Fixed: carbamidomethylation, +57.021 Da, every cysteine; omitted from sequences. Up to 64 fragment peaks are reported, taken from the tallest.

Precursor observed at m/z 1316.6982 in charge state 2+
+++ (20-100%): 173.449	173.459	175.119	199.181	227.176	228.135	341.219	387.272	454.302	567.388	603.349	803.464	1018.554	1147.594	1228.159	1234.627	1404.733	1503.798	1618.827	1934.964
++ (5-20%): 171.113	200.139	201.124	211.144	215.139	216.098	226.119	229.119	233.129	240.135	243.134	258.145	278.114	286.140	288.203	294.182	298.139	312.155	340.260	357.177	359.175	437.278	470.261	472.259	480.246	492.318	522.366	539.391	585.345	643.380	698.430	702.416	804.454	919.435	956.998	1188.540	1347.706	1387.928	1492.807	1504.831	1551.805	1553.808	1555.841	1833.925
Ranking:
1. ILINLMTSQDVGLSESQTVTDVIR, confident
Modified residues: none
Calculated monoisotopic mass: 2631.3789 Da
Backbone bonds with an ion: 19 of 23
Source protein: Cell division protein FtsZ (ftsZ, D5RBA6)
Position in protein: 257-280
Neutral mass: 2631.382 Da
Labelled peaks:
175.119 y1
288.203 y2
387.272 y3
603.349 y5
702.416 y6
803.464 y7
1018.554 y9
1147.594 y10
1234.627 y11
1347.706 y12
1404.733 y13
1503.798 y14
1618.827 y15
1833.925 y17
1934.964 y18
227.176 b2
340.260 b3
454.302 b4
567.388 b5
698.430 b6
437.278 b4-17
199.181 a2
539.391 a5
171.113 internal GL
200.139 internal IN-28
201.124 internal LS
216.098 internal SQ
228.135 internal IN
240.135 internal GLS-18
258.145 internal GLS
341.219 internal LIN
359.175 internal NLM
472.259 internal INLM

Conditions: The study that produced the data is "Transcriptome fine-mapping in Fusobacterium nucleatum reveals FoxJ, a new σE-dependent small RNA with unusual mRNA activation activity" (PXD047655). The biological material was derived from Fusobacterium nucleatum subsp. nucleatum ATCC 23726. Conditions of this sample: strain: ATCC 23726; material: cells; genome: NZ_CP028109.1. Digestion of the proteins employed trypsin. Tandem mass spectra were obtained on Orbitrap Fusion by means of HCD fragmentation.